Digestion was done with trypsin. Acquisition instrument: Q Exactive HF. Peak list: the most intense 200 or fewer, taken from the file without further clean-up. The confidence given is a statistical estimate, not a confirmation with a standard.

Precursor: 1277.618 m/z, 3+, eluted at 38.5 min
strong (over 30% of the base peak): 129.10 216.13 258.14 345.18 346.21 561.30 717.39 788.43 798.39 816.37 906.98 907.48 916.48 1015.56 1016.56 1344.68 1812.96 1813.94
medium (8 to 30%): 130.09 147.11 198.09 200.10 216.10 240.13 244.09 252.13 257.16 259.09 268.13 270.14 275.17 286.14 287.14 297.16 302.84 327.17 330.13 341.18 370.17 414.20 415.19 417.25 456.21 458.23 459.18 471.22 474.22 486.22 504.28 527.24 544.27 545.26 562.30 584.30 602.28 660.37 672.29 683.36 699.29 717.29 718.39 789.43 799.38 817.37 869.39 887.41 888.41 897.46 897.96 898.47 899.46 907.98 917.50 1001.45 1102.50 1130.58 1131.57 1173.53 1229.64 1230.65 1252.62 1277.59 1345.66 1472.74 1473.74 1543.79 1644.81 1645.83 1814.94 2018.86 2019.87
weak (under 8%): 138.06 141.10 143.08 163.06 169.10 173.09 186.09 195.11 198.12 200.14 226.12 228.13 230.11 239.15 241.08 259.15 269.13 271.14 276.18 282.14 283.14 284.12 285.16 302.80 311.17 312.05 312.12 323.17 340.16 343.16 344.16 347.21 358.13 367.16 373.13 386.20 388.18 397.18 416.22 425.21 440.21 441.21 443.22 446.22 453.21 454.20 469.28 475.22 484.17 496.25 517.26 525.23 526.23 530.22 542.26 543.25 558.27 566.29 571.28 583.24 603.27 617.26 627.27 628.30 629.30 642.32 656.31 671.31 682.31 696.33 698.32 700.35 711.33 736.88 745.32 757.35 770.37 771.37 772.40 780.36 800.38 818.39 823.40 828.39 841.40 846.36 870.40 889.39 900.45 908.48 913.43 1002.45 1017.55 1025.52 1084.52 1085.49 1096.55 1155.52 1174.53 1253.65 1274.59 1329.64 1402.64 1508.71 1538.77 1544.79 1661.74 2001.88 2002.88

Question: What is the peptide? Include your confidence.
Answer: SKEEAGDVANTATQSATGGQDPATAKDVDVQAGVGSAAQK
Confidence: secure, 99%

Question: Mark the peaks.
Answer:
  129.10 y1-H2O
  130.09 y1-NH3
  141.10 int. PA-CO
  143.08 int. AA
  147.11 y1
  169.10 int. PA
  173.09 b3++
  186.09 int. AN
  198.09 int. NT-H2O
  198.12 b2-H2O
  200.10 int. QA
  200.14 int. AK
  216.10 int. NT
  216.13 b2
  228.13 int. VQ
  230.11 int. TQ
  241.08 int. EE-H2O
  244.09 int. QD
  252.13 int. PAT-H2O
  257.16 y2-H2O
  258.14 y2-NH3
  259.09 int. EE
  259.15 y2-NH3 isotope
  269.13 int. ANT-H2O
  270.14 int. PAT
  271.14 int. PAT isotope
  275.17 y2
  276.18 y2 isotope
  284.12 int. DPA
  285.16 int. VAN
  286.14 int. DVA
  287.14 int. ANT
  312.12 int. EEA-H2O
  327.17 b3-H2O
  330.13 int. EEA
  341.18 int. PATA
  344.16 int. TGGQ
  345.18 b3
  346.21 y3
  347.21 y3 isotope
  358.13 int. GGQD
  373.13 int. EAGD
  386.20 y9-NH3++
  388.18 int. NTAT
  414.20 int. DVQA
  416.22 int. TAKD
  417.25 y4
  446.22 a4
  456.21 b4-H2O
  458.23 int. KEEA
  474.22 b4
  475.22 b4 isotope
  504.28 y5
  517.26 a5
  527.24 b5-H2O
  544.27 y6-NH3
  545.26 b5
  561.30 y6
  562.30 y6 isotope
  584.30 int. PATAKD
  602.28 b6
  660.37 y7
  699.29 b7-H2O
  700.35 y8-NH3
  717.39 y8
  718.39 y8 isotope
  736.88 y15++
  772.40 y16++
  788.43 y9
  789.43 y9 isotope
  816.37 b8
  817.37 b8 isotope
  869.39 b9-H2O
  870.40 b9-H2O isotope
  887.41 b9
  888.41 b9 isotope
  898.47 y10-H2O
  899.46 y10-NH3
  906.98 y19++
  907.48 y19++ isotope
  907.98 y19++ 2nd isotope
  908.48 y19++ 3rd isotope
  916.48 y10
  917.50 y10 isotope
  1001.45 b10
  1002.45 b10 isotope
  1015.56 y11
  1016.56 y11 isotope
  1102.50 b11
  1130.58 y12
  1131.57 y12 isotope
  1155.52 b12-H2O
  1173.53 b12
  1174.53 b12 isotope
  1229.64 y13
  1230.65 y13 isotope
  1274.59 b13
  1329.64 y28++
  1344.68 y14
  1402.64 b14
  1543.79 y16
  1544.79 y16 isotope
  1661.74 b17
  1812.96 y19
  2001.88 b21-NH3
  2002.88 b21-NH3 isotope
  2018.86 b21
  2019.87 b21 isotope

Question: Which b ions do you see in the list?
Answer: b2, b3, b4, b5, b6, b8, b9, b10, b11, b12, b13, b14, b17 and b21.

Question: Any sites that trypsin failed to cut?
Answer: 2, on the C-terminal side of K2 and K26.

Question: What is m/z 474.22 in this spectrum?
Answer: The m/z 474.22 peak is b4, meaning the first 4 residues (SKEE), charge 1+.

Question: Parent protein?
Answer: Uncharacterized protein (ALT_5700, A0AAN4PKM3, Aspergillus lentulus), residues 209 to 248; number of other genes with the same peptide: 2.